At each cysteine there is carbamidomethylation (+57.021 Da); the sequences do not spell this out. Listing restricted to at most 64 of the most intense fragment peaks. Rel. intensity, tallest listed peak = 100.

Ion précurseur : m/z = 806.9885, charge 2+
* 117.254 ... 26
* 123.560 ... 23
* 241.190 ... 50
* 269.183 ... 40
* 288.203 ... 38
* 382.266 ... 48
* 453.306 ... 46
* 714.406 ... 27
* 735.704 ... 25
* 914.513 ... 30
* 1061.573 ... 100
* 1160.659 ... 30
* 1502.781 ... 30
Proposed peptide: [Acetyl]-LLLAVFVTPLTDLR
Match probability: 0.40
Next best: none close
Precursor neutral mass: 1611.962 Da
Assignments: [(1061.573, "y9"), (241.190, "a2"), (382.266, "b3"), (453.306, "b4"), (269.183, "b2"), (288.203, "y2"), (914.513, "y8"), (1160.659, "y10"), (714.406, "y6")]

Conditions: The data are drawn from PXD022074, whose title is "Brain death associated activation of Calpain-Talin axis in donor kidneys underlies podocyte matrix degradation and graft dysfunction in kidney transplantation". The origin of the sample is Homo sapiens. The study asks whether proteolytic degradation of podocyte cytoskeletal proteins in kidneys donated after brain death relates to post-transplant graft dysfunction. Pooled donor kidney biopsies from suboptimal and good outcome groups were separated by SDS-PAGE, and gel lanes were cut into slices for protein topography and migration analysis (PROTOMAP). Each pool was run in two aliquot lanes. The sample: run type: fraction series; material: kidney cortex biopsy, pooled; fraction: gel slice 07. Proteins were digested with trypsin. Mass spectrometer: Q Exactive HF.